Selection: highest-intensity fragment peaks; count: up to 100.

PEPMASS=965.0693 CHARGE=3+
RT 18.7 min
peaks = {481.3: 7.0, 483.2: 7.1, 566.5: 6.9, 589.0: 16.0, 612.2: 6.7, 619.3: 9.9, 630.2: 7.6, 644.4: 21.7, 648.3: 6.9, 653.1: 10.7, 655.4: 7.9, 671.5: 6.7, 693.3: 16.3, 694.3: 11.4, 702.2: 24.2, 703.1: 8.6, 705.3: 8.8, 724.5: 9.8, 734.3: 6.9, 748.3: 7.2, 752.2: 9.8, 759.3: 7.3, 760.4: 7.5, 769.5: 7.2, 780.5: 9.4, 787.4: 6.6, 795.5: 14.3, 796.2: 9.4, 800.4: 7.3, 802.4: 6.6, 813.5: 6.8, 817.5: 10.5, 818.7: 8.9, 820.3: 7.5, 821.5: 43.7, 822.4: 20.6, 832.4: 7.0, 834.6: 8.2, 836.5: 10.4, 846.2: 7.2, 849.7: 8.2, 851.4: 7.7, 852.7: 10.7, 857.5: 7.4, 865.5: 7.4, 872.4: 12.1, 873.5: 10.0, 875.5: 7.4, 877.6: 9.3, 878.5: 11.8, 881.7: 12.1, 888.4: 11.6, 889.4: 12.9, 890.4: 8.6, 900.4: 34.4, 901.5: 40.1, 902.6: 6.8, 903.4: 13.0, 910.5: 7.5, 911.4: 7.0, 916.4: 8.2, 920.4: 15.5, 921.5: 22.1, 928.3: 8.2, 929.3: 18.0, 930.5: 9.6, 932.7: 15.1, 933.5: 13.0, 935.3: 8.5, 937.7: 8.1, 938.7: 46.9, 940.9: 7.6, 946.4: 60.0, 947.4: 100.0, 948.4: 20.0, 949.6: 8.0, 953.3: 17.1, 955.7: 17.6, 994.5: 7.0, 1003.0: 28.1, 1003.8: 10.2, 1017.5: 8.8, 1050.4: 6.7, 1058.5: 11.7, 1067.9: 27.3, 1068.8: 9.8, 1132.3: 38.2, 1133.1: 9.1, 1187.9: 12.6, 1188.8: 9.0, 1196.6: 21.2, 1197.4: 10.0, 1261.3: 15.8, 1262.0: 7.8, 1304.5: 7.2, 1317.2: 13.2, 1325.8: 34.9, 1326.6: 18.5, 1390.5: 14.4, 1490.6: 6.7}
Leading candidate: IEEEEEEEN[Deamidated]GDSVVQNNNTSQM[Oxidation]SHK [favoured]
Fragment matches:
834.6: y7
589.0: y10++ +NNN
702.2: y12++ +VQ
752.2: y13++ +V
881.7: y16++ +GDS
938.7: y17++ +N[Deamidated]
1067.9: y19++ +EE
1325.8: y23++
1390.5: y24++ +E
630.2: b5
759.3: b6 +E
888.4: b7 +E
1017.5: b8 +E
1490.6: b13
916.4: b16++ +VQN
483.2: b4-H2O
612.2: b5-H2O
795.5: y14++ or b14++
1132.3: b9 or y20++

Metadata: Acquisition details: instrument Orbitrap Fusion ETD, fragmentation CID. Fragments were measured at unit resolution, so match them within 0.5 m/z. These are synthetic peptides, not a digest.